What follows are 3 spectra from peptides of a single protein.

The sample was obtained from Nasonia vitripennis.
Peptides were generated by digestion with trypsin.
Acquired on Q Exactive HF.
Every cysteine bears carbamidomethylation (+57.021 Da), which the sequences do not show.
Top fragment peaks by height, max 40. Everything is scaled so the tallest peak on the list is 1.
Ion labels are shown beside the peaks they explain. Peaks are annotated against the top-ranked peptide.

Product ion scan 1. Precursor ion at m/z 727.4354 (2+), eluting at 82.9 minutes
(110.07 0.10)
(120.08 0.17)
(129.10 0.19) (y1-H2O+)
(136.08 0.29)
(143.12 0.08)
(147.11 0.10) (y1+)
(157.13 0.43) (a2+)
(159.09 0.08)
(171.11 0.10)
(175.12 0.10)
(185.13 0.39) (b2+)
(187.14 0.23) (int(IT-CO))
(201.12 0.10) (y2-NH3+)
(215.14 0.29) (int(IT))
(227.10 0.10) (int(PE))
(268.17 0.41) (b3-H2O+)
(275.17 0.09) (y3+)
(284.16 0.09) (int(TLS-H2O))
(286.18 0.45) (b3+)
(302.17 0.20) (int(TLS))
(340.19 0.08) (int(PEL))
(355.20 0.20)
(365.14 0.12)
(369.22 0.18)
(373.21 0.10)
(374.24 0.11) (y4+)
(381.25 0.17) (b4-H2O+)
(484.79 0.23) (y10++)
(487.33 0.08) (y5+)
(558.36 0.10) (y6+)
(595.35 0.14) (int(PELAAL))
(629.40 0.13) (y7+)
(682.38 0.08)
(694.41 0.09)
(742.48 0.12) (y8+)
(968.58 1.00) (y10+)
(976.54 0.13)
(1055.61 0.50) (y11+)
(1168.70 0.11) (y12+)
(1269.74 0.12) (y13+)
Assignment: AITLSPELAALVGAK
Confidence: secure, 99%
Competing matches: none found

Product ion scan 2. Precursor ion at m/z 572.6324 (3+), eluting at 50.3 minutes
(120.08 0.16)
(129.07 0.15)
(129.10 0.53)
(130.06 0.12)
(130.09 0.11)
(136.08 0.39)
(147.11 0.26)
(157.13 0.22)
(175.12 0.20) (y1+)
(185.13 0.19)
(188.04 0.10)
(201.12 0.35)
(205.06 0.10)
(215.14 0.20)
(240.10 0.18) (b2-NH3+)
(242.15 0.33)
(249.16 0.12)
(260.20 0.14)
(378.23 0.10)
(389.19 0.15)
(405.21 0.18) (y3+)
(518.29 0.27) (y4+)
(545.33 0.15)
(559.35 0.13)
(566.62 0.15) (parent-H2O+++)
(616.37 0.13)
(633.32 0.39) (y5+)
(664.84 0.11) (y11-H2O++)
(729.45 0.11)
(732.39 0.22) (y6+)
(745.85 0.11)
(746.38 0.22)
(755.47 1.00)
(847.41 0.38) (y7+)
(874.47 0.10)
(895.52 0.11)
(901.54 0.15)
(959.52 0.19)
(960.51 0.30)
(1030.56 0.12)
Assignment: QQIEEKLDVDLTER
Confidence: secure, 99%
Competing matches: none found
Probable second peptide in the scan: LAGM(ox)PVLGEIK [z=2] - y1+ 147.11, b2+ 185.13, b3+ 242.15, y2+ 260.20, b4+ 389.19, y5+ 559.35, y7+ 755.47, y9+ 959.52, y10+ 1030.56

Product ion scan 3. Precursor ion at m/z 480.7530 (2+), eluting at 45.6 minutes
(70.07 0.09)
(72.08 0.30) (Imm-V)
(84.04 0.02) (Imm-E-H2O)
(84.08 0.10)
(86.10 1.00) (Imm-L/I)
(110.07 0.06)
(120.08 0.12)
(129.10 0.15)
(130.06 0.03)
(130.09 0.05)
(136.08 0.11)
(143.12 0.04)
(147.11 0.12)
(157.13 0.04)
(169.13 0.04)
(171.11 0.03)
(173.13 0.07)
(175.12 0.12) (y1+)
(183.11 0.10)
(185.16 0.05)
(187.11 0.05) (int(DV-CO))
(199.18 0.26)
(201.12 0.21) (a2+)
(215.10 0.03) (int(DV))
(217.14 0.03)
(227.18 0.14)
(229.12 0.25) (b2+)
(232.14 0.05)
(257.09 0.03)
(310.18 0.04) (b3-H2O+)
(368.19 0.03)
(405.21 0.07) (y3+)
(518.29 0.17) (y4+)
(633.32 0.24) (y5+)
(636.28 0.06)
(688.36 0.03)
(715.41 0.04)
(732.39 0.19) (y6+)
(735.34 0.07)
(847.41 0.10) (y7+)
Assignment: LDVDLTER
Confidence: secure, 99%
Competing matches: none found

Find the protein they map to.
Upstream activation factor subunit spp27 (A0A7M7GD48).

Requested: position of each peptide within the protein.
QQIEEKLDVDLTER (32-45), LDVDLTER (38-45), AITLSPELAALVGAK (192-206).

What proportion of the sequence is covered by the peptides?
29 of 265 residues covered (11%).